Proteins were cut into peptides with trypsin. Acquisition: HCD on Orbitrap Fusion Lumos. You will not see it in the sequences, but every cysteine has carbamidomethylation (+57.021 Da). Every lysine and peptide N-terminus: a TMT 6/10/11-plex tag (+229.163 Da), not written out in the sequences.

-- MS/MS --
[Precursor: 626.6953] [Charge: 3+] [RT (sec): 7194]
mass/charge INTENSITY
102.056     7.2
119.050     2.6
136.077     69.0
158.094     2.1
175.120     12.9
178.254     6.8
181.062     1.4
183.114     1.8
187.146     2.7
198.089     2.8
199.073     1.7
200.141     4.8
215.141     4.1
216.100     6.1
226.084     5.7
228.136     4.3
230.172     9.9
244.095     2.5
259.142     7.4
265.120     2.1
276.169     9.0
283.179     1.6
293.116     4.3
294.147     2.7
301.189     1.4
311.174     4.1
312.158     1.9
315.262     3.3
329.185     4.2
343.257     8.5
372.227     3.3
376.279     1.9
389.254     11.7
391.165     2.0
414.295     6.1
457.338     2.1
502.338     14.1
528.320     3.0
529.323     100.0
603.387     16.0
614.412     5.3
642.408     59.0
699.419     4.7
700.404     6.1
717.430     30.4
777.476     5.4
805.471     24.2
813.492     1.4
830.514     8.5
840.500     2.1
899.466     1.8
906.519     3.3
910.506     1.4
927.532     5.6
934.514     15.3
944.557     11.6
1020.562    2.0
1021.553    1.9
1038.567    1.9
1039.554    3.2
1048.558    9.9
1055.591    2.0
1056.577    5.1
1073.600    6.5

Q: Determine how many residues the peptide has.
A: Residues: 14.

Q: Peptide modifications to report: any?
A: None to report.

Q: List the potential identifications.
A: IADIYENLNTLITR, probability 99%

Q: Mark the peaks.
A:
ion	m/z
y1	175.12
y2	276.17
y3	389.25
y4	502.34
y5	603.39
y6	717.43
y7	830.51
y8	944.56
y9	1073.60
b1	343.26
b2	414.30
b3	529.32
b4	642.41
b5	805.47
b6	934.51
b7	1048.56
y1-NH3	158.09
y2-NH3	259.14
y3-NH3	372.23
y6-H2O	699.42
y6-NH3	700.40
y7-NH3	813.49
y8-NH3	927.53
y9-H2O	1055.59
y9-NH3	1056.58
a1	315.26
a4	614.41
a5	777.48
a6	906.52
a7	1020.56
internal TL-CO	187.15
internal NT-H2O	198.09
internal NL-CO	200.14
internal TL	215.14
internal NT	216.10
internal EN-H2O	226.08
internal NL	228.14
internal EN	244.10
internal YE-CO	265.12
internal YE	293.12
internal LNT-H2O	311.17
internal LNT	329.19
imm(E)	102.06
imm(Y)	136.08
cleaved tag	230.17